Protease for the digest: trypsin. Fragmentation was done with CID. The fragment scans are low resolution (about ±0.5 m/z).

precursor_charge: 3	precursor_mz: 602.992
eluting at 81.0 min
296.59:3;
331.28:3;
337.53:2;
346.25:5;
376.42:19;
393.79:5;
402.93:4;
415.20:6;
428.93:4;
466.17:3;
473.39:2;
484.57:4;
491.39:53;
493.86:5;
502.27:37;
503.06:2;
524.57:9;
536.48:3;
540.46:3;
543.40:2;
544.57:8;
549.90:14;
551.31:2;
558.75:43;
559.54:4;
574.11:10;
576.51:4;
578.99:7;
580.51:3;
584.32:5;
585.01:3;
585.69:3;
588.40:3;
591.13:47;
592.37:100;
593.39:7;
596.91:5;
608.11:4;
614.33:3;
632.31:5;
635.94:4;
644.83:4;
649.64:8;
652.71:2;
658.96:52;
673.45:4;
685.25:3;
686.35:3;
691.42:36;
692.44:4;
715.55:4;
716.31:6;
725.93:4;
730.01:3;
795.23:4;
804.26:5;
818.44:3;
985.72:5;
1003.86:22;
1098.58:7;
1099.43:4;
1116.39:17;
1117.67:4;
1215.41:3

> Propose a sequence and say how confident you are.
1. QAMTSIWNALVTDK(tmt) [99%]

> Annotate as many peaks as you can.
{"b3": 331.28, "y1": 376.42, "b4-NH3": 415.20, "y2-H2O": 473.39, "y2": 491.39, "b9^2": 502.27, "b10-H2O^2": 549.90, "b10^2": 558.75, "y8^2": 588.40, "y3": 592.37, "y3 iso1": 593.39, "b6-H2O": 614.33, "b6": 632.31, "b12^2": 658.96, "y4-H2O": 673.45, "y4": 691.42, "y4 iso1": 692.44, "b7": 818.44, "b10": 1116.39}

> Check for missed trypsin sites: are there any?
Count: 0.

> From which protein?
Proteasome adapter and scaffold protein ECM29 (ECPAS, Q5VYK3, Homo sapiens), residues 1140 to 1153 (not unique: other genes encoding it, 1).

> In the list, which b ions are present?
b3, b6, b7, b9, b10 and b12.